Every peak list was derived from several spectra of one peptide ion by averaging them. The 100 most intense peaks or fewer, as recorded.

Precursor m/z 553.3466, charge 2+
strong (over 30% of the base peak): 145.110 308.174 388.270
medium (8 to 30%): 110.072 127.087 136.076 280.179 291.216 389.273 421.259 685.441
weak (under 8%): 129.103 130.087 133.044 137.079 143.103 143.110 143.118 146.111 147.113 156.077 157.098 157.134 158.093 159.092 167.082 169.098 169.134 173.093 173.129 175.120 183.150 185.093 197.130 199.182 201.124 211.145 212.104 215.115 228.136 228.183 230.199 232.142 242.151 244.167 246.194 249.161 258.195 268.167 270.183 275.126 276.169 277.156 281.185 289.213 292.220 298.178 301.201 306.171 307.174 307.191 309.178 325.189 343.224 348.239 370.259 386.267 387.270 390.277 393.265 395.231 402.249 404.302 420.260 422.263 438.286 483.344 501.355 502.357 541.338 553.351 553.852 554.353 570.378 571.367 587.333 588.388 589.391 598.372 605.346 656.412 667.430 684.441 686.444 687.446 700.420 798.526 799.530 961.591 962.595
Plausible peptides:
  (itraq4)-YIPSLPK(itraq4) - very strong
Mods: an iTRAQ 4-plex tag on the N-terminus and an iTRAQ 4-plex tag on K7; Molecular formula: C48[13C]6H88N10[15N]2O12; Share of listed intensity explained: 79%; Backbone bonds with an ion: 6 of 6
Peak assignments: 136.076 is immonium Y | 137.079 is immonium Y iso1 | 145.110 is intact tag | 146.111 is intact tag iso1 | 157.098 is int(PS-CO) | 167.082 is int(PS-H2O) | 173.129 is int(SL-CO) | 183.150 is int(IP-CO) | 185.093 is int(PS) | 201.124 is int(SL) | 211.145 is int(IP) | 280.179 is a(1) | 281.185 is a(1) iso1 | 291.216 is y(1) | 292.220 is y(1) iso1 | 298.178 is int(IPS) | 308.174 is b(1) | 309.178 is b(1) iso1 | 343.224 is y(5)++ | 370.259 is y(2)-H2O | 388.270 is y(2) | 389.273 is y(2) iso1 | 390.277 is y(2) iso2 | 393.265 is a(2) | 395.231 is int(PSLP) | 421.259 is b(2) | 422.263 is b(2) iso1 | 483.344 is y(3)-H2O | 501.355 is y(3) | 502.357 is y(3) iso1 | 553.351 is prec++ | 553.852 is prec++ iso1 | 554.353 is prec++ iso2 | 570.378 is y(4)-H2O | 571.367 is y(4)-NH3 | 587.333 is b(4)-H2O | 588.388 is y(4) | 589.391 is y(4) iso1 | 605.346 is b(4) | 667.430 is y(5)-H2O | 685.441 is y(5) | 686.444 is y(5) iso1 | 687.446 is y(5) iso2 | 700.420 is b(5)-H2O | 798.526 is y(6) | 799.530 is y(6) iso1

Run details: The biological source of the sample is Plasmodium falciparum. Frag. method: HCD.